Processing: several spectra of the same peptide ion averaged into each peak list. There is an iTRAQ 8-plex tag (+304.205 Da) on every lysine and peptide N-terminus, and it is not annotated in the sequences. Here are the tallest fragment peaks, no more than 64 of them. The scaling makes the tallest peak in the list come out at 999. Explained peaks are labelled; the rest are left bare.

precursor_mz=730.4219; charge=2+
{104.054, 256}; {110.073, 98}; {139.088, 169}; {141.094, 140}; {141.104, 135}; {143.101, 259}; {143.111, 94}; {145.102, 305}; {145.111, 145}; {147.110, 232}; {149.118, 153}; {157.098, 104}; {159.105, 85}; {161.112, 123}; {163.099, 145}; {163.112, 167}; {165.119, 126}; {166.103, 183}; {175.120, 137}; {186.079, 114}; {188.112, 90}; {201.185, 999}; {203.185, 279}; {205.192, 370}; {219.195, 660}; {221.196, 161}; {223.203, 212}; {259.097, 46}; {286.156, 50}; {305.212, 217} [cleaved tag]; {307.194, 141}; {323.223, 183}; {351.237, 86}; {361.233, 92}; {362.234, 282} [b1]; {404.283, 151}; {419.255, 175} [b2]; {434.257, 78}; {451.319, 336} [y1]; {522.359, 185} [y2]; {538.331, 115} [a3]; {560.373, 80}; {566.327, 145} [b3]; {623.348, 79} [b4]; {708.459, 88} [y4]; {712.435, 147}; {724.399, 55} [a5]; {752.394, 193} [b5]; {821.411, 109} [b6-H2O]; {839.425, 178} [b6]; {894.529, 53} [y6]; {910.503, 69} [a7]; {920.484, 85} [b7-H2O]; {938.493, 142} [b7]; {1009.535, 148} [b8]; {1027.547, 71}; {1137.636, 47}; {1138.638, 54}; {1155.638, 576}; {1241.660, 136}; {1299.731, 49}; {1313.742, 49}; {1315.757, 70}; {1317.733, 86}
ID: GGFGESVAK (prob. 99%)
Mods: only the fixed ones
Molecular formula: C51[13C]14H106N16[15N]2O19
Share of listed intensity explained: 25%
Backbone bonds with an ion: 8 of 8
Protein: UPF0441 protein YgiB (ygiB, P0ADT2)
Position in protein: 197-205

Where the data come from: Sample source (organism): Escherichia coli. The fragments were produced by HCD.